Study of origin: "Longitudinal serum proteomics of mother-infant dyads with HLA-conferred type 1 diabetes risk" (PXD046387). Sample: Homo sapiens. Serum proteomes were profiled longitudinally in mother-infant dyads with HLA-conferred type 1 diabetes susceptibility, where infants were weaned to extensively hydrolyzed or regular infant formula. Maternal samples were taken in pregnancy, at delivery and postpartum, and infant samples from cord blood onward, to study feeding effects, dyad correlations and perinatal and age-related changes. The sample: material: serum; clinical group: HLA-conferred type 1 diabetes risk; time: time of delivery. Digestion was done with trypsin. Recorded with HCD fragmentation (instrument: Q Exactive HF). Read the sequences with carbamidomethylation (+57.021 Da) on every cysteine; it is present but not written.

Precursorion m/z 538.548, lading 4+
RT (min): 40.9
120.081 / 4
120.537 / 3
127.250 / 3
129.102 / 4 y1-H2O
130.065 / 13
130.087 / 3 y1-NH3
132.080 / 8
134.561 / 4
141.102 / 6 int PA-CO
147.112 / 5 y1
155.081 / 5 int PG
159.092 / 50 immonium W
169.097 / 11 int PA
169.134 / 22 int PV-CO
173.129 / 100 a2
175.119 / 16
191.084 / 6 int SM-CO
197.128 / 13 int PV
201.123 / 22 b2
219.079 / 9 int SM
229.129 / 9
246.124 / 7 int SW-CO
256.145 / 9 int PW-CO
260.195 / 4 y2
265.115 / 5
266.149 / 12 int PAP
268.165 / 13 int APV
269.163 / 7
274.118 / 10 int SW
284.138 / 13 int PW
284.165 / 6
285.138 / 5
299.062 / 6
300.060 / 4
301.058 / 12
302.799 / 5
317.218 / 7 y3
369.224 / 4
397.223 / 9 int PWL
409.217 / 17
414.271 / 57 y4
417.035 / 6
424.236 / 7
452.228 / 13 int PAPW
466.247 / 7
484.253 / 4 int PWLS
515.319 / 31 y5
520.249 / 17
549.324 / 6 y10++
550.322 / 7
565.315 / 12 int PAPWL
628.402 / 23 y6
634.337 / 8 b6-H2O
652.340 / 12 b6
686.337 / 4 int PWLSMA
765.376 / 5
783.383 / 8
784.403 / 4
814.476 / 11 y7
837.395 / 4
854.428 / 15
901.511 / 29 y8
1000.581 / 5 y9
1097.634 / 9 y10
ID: SLPAPWLSMAPVSWITPGLK
Estimated confidence: firm, 99%
PTMs: none
Formula: C103H159N23O25S
Calculated mass: 2150.1598 Da
Intensity explained: 73%
Backbone bonds with an ion: 12 of 19
From protein: Alpha-1B-glycoprotein (A1BG, P04217)
Residues: 115-134
Organism: Homo sapiens
Precursor neutral mass: 2150.163 Da
Order not shown by the fragments: S1-L2, P3-W6, L7-A10